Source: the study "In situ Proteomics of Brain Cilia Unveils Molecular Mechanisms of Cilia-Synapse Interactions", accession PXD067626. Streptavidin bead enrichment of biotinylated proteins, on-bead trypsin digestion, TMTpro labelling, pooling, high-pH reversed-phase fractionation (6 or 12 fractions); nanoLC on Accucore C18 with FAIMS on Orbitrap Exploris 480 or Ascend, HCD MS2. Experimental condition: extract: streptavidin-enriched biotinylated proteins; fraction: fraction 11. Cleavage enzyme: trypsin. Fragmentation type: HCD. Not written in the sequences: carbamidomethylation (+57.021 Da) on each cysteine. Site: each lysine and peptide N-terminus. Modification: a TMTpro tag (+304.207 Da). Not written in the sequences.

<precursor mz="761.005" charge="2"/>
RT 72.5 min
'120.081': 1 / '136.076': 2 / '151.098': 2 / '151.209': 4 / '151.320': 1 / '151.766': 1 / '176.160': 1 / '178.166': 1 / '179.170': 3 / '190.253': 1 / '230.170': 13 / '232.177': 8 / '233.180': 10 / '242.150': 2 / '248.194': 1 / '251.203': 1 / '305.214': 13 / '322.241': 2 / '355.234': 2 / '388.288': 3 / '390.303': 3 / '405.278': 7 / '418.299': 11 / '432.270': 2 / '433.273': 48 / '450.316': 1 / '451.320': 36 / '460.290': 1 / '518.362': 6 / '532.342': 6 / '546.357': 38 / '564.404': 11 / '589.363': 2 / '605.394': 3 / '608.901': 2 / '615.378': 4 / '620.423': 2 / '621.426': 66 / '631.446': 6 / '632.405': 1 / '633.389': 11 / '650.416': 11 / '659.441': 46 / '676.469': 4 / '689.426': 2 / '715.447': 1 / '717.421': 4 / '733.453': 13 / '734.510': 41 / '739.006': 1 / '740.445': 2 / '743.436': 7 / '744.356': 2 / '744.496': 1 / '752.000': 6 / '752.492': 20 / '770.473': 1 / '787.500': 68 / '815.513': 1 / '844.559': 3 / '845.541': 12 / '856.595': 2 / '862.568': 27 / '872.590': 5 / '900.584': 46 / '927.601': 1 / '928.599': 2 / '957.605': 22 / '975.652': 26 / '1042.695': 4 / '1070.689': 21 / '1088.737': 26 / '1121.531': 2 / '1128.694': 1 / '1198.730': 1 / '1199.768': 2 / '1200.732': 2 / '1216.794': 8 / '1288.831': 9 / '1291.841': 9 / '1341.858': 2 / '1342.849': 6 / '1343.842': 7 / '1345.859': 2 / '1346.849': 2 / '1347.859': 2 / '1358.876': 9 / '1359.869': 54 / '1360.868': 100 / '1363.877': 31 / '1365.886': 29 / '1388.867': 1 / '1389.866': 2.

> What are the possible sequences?
QLLQIGLK
Probability: 0.99

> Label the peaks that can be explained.
242.150: int. LQ, 305.214: intact tag, 355.234: int. LLQ, 405.278: a(1), 433.273: b(1), 451.320: y(1), 518.362: a(2), 546.357: b(2), 564.404: y(2), 621.426: y(3), 631.446: a(3), 659.441: b(3), 734.510: y(4), 752.000: precursor-H2O++, 752.492: precursor-NH3++, 770.473: b(4)-NH3, 787.500: b(4), 845.541: y(5)-NH3, 862.568: y(5), 872.590: a(5), 900.584: b(5), 957.605: b(6), 975.652: y(6), 1042.695: a(7), 1070.689: b(7), 1088.737: y(7)

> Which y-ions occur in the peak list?
y1, y2, y3, y4, y5, y6 and y7.

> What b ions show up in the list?
b1, b2, b3, b4, b5, b6 and b7.